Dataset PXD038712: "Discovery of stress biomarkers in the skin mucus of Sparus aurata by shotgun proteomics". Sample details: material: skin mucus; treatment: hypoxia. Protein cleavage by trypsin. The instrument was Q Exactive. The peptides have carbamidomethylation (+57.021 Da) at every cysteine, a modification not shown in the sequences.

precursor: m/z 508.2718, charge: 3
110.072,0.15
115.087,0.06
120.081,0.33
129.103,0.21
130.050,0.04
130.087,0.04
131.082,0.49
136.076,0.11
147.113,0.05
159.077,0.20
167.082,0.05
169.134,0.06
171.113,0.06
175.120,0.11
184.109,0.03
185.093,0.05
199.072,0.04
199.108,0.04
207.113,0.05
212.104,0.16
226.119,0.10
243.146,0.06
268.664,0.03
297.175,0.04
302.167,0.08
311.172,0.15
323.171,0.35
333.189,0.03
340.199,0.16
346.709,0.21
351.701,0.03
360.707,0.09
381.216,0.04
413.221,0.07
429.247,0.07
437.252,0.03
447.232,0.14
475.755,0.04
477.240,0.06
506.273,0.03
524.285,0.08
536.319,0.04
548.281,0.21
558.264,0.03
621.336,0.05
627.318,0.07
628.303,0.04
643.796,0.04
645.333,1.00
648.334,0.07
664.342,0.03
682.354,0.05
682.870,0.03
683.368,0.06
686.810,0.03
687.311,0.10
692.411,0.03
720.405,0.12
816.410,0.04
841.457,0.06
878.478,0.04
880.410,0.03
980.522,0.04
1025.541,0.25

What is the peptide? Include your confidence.
SAPNKPSPVPTNTGR
Confidence in the match: 99%

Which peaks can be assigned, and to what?
a2 = 131.082, b2 = 159.077, internal-PS-H2O = 167.082, internal-PT-CO = 171.113, y1 = 175.120, internal-PN-CO = 184.109, internal-PS = 185.093, internal-PT = 199.108, internal-PN = 212.104, internal-NK = 243.146, y6++ = 323.171, y3 = 333.189, internal-PNK = 340.199, internal-PSPV = 381.216, internal-PNKP = 437.252, y4 = 447.232, internal-PNKPS = 524.285, y5 = 548.281, internal-PNKPSP = 621.336, y6-H2O = 627.318, y6-NH3 = 628.303, y6 = 645.333, b7-H2O = 664.342, b7 = 682.354, y13++ = 682.870, y8 = 841.457, b9 = 878.478, y10 = 1025.541

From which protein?
Oxysterol-binding protein (LOC115575913, A0A671TXE6), residues 532 to 546.

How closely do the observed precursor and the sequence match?
The calculated m/z comes out at 508.2706, for an error of +2.4 ppm.

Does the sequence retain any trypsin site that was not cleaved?
No missed cleavages.